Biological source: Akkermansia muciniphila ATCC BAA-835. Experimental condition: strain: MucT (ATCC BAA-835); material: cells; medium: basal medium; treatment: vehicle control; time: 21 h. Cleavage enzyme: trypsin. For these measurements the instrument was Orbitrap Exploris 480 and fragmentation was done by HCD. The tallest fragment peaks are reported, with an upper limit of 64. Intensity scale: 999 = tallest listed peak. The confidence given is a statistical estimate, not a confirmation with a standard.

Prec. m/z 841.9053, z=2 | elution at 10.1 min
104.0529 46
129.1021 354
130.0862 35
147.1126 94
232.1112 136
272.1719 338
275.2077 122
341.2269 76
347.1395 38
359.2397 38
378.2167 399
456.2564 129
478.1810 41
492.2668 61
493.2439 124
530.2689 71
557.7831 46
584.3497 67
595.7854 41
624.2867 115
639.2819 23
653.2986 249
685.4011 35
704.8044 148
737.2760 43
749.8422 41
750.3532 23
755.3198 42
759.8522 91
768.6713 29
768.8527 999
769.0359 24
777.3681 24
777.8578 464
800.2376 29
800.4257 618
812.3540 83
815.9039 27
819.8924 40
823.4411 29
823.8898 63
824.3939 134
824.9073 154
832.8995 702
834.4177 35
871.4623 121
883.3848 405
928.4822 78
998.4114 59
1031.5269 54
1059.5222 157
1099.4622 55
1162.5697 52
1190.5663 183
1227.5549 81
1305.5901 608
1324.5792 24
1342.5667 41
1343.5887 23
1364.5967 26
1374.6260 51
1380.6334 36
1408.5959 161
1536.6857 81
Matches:
* ALRDKTDAGMMDCKK, probability 0.99
PTMs: none | Chemical formula: C67H119N21O23S3 | Monoisotopic mass: 1681.7950 Da | Bonds covered: 13 of 14 | Measured neutral mass: 1681.796 Da
Explained peaks:
imm M	104.0529
y1-18	129.1021
y1-17	130.0862
y1	147.1126
internal CK	232.1112
y2	275.2077
b3	341.2269
internal DCK	347.1395
y3	378.2167
b4	456.2564
internal MDCK	478.1810
y4	493.2439
b10(2+)	530.2689
b5	584.3497
b11(2+)	595.7854
y5	624.2867
b12(2+)	653.2986
b6	685.4011
b13(2+)	704.8044
y13(2+)	749.8422
y6	755.3198
b14-18(2+)	759.8522
b14(2+)	768.8527
b7	800.4257
y7	812.3540
parent-18(2+)	832.8995
b8	871.4623
y8	883.3848
b9	928.4822
y9	998.4114
a10	1031.5269
b10	1059.5222
y10	1099.4622
a11	1162.5697
b11	1190.5663
y11	1227.5549
b12	1305.5901
y12-18	1324.5792
y12	1342.5667
b13	1408.5959
b14	1536.6857